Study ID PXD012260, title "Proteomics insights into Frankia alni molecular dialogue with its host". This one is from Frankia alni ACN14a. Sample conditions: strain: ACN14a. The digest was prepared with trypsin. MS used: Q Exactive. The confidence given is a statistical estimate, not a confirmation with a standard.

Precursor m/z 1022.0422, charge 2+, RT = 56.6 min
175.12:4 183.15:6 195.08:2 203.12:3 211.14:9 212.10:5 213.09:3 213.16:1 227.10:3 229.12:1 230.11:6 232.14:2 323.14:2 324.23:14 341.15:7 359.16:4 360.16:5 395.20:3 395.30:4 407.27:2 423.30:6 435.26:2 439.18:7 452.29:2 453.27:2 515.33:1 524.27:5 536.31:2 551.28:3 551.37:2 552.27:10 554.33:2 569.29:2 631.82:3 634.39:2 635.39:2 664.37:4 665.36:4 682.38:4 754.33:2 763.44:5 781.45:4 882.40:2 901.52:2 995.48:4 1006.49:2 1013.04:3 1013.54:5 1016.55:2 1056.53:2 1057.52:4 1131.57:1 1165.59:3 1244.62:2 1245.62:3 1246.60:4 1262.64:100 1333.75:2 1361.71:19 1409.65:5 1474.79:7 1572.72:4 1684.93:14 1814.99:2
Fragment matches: y11 1262.64, y12 1361.71, PLL internal 324.23, y15 1684.93, b5-NH3 552.27, PL internal 211.14, b3-H2O 341.15, y13 1474.79, b4-NH3 439.18, b2 230.11, PLLV internal 423.30, PL-CO internal 183.15, b7-H2O 763.44, b2-H2O 212.10, prec-NH3^2 1013.54, b3 359.16, b6-NH3 665.36, b6-H2O 664.37, b6 682.38, y1 175.12, y8 995.48, b7 781.45, y10 1165.59, y11^2 631.82, y11-NH3 1245.62, prec-H2O^2 1013.04, y3 395.20, b2-NH3 213.09, EP internal 227.10, b5 569.29, y7 882.40, y11-H2O 1244.62, y6 754.33, y2 232.14, EPLL internal 453.27, LV internal 213.16
Putative peptide: QTEPLLVPGLLQTEEYGR
Assignment confidence: confident, 99%
Modified residues: none
Cleavages seen: 12 of 17
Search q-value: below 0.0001
Protein's organism: Frankia alni
Measured neutral mass: 2042.070 Da
Order not shown by the fragments: Q1-T2, P4-L5, G9-L10, T13-E15